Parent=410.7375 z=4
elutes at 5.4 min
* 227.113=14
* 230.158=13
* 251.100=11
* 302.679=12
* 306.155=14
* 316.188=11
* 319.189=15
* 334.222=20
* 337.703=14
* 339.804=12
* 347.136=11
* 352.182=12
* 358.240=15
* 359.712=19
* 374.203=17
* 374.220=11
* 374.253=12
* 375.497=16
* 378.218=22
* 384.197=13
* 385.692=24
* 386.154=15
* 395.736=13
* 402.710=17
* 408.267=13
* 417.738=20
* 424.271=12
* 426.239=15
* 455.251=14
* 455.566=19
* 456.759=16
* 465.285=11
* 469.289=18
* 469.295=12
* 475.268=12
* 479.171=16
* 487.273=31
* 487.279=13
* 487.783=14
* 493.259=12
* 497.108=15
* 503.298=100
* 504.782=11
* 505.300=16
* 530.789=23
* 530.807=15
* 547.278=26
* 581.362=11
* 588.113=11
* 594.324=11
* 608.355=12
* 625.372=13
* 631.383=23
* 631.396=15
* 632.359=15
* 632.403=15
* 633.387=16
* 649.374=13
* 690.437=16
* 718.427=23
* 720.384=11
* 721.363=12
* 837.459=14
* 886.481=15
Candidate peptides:
1) RTPPKSPSASKSRLQ	very likely, 90%
PTMs: none; Molecular formula: C69H122N24O22; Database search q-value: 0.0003; From protein: Microtubule-associated protein tau (Mapt, P10637); Location: 522-536; Precursor neutral mass: 1638.921 Da
Fragment ions: a2 230.16, y6(2+) 359.71, internal SASK 374.20, b8(2+) 426.24, y9(2+) 487.27, y10(2+) 530.79, internal PPKSPS 594.32, y5 631.38, b6-H2O 649.37

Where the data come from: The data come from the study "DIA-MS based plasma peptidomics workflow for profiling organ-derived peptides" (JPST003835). organism=Mus musculus. Conditions of this sample: material: kidney; extract: endogenous peptide extract. The analysis was done without digesting the sample with a protease. Source instrument: timsTOF HT.